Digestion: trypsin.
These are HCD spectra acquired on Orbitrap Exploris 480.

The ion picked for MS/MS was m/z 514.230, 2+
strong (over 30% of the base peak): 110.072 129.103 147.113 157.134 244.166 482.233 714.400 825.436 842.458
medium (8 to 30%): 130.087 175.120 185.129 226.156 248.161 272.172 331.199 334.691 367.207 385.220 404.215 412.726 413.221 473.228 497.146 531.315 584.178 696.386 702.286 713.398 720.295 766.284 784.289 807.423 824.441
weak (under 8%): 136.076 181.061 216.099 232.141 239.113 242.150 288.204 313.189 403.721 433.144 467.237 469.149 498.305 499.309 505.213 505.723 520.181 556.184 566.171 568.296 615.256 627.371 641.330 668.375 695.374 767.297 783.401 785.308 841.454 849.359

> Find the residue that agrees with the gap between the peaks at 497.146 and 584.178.
Delta = 87.032; match: serine (S) (residue mass 87.032).

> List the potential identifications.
{"M(ox)N(-nh3)DHSISPK": "90%"}

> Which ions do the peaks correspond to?
110.072 Imm-H; 129.103 y(1)-18; 130.087 y(1)-17; 147.113 y(1); 181.061 b(2)-64; 226.156 y(2)-18; 244.166 y(2); 313.189 y(3)-18; 331.199 y(3); 334.691 y(6)^2; 433.144 b(4)-64; 469.149 a(4); 482.233 precursor-64^2; 497.146 b(4); 505.723 precursor-17^2; 520.181 b(5)-64; 531.315 y(5); 556.184 a(5); 566.171 b(5)-18; 584.178 b(5); 668.375 y(6); 720.295 b(7)-64; 766.284 b(7)-18; 783.401 y(7); 784.289 b(7)

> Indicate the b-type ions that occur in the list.
b4, b5 and b7.

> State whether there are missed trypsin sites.
No.

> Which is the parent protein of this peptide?
Transferrin (692564, O97158), residues 158 to 166.